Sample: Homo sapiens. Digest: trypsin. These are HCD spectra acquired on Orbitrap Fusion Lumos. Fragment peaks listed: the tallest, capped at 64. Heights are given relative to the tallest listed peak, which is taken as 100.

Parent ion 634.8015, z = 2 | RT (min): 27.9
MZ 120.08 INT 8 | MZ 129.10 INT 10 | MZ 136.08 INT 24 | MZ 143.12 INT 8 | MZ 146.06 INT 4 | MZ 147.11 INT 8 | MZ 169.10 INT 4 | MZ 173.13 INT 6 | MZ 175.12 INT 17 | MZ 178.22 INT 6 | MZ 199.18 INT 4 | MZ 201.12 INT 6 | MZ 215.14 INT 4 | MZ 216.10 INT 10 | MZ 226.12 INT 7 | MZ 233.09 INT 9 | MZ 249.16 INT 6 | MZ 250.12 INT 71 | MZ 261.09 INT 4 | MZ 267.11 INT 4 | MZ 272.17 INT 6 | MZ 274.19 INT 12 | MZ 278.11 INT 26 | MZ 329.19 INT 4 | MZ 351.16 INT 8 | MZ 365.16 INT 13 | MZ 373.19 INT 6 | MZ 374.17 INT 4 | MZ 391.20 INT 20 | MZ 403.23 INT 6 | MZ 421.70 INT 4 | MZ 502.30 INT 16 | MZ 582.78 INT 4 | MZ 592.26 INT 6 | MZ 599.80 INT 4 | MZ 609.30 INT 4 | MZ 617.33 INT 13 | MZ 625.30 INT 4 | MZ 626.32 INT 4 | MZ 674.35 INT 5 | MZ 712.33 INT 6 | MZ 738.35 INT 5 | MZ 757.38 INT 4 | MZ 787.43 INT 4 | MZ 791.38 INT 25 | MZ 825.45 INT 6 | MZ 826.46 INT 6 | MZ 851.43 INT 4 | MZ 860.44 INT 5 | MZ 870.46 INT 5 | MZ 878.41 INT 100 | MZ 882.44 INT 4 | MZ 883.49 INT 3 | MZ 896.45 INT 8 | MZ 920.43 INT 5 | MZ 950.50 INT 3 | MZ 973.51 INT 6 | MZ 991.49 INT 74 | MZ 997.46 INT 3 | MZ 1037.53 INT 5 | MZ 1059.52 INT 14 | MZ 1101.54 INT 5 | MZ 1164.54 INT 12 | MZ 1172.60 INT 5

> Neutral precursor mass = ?
1267.588 Da = 2 × (m/z − 1.00728).

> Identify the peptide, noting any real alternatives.
NYLSC(pam)DVEVR [fairly confident]

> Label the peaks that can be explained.
878.41 y_7, 991.49 y_8, 250.12 a_2, 278.11 b_2, 791.38 y_6, 136.08 imm(Y), 391.20 b_3, 175.12 y_1, 502.30 y_4, 617.33 y_5, 274.19 y_2, 201.12 internal LS, 173.13 internal LS-CO, 403.23 y_3, 373.19 b_3-H2O, 374.17 b_3-NH3, 261.09 b_2-NH3